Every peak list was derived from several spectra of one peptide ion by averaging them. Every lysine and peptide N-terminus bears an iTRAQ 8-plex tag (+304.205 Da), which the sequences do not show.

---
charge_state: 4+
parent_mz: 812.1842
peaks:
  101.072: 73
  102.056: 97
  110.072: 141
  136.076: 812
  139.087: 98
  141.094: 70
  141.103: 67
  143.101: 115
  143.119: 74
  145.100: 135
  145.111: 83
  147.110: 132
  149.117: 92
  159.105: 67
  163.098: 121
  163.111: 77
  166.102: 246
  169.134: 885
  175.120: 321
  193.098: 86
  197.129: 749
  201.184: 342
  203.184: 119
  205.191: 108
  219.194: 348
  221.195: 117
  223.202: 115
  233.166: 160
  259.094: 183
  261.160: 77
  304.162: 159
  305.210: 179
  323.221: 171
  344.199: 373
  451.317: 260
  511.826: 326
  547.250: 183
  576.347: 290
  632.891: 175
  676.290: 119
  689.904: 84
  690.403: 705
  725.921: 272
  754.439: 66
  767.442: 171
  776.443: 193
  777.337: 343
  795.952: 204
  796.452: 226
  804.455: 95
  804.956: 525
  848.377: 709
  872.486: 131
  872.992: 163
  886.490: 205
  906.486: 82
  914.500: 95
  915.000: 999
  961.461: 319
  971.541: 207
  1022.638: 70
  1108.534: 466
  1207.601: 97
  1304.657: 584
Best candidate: GKLDEIDATGYGIPVFIATENEER
Confidence: almost certain, 99%
PTMs: only the fixed ones; Calculated mass: 3244.7077 Da; Bonds covered: 19 of 23
Peaks accounted for: 102.06 imm. E, 136.08 imm. Y, 169.13 int PV-CO, 175.12 y1, 197.13 int PV, 233.17 int FI-CO, 259.09 int EE, 261.16 int FI, 304.16 y2, 305.21 tag ion, 344.20 int PVF, 511.83 b4++, 547.25 y4, 576.35 b5++, 632.89 b6++, 676.29 y5, 690.40 b7++, 725.92 b8++, 767.44 b9-H2O++, 776.44 b9++, 777.34 y6, 795.95 b10-H2O++, 796.45 b10-NH3++, 804.96 b10++, 848.38 y7, 886.49 b11++, 906.49 b12-NH3++, 915.00 b12++, 961.46 y8, 971.54 b13++, 1022.64 b4, 1108.53 y9, 1207.60 y10, 1304.66 y11

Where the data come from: Organism of origin: Escherichia coli. The method of fragmentation was HCD.